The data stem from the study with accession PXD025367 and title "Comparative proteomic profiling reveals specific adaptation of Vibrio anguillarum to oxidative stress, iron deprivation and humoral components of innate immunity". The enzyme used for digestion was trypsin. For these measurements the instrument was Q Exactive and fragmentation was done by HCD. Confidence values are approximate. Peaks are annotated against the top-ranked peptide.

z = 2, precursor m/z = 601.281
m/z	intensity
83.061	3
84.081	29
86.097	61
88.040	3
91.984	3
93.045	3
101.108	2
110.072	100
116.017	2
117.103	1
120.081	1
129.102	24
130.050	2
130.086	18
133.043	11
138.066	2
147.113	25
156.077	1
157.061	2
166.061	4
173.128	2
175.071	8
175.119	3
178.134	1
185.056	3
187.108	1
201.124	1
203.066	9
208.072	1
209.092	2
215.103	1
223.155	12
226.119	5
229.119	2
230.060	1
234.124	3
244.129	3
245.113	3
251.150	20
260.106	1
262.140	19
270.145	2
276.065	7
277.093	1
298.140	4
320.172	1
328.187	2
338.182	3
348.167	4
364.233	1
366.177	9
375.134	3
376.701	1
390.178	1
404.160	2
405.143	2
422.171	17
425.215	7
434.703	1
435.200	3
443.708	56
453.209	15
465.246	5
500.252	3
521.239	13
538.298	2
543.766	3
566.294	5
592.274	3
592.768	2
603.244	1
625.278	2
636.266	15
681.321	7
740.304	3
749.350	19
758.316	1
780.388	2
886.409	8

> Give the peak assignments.
147.113 is y1 +K; 262.140 is y2 +D; 422.171 is y3 +C[+57.0215]; 521.239 is y4 +V; 636.266 is y5 +D; 749.350 is y6 +L; 886.409 is y7 +H; 443.708 is y7^2+; 500.252 is y8^2+ +I; 543.766 is y9^2+ +S; 203.066 is b2 +DS; 453.209 is b4 +IH; 566.294 is b5 +L; 681.321 is b6 +D; 780.388 is b7 +V; 129.102 is y1-18; 130.086 is y1-17; 244.129 is y2-18; 245.113 is y2-17; 404.160 is y3-18; 405.143 is y3-17; 366.177 is y6-18^2+; 434.703 is y7-18^2+; 185.056 is b2-18; 298.140 is b3-18; 435.200 is b4-18; 88.040 is a1; 175.071 is a2; 425.215 is a4; 538.298 is a5; 592.274 is precursor-18^2+; 592.768 is precursor-17^2+; 173.128 is internal SI-28; 187.108 is internal DV-28; 201.124 is internal SI; 215.103 is internal DV; 223.155 is internal IH-28; 229.119 is internal LD; 251.150 is internal IH; 260.106 is internal VC[+57.0215]; 276.065 is internal C[+57.0215]D; 320.172 is internal SIH-18; 328.187 is internal LDV; 338.182 is internal SIH; 364.233 is internal IHL; 375.134 is internal DVC[+57.0215]; 465.246 is internal HLDV; 84.081 is K-17 immonium; 86.097 is L/I immonium; 101.108 is K immonium; 110.072 is H immonium; 133.043 is C(cam) immonium

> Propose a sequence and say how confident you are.
DSIHLDVC[+57.0215]DK
Estimated probability: 99%

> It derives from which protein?
Large ribosomal subunit protein bL31 (rpmE, A0AAW4BCE6), residues 31 to 40.

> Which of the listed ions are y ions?
y1, y2, y3, y4, y5, y6, y7, y8 and y9.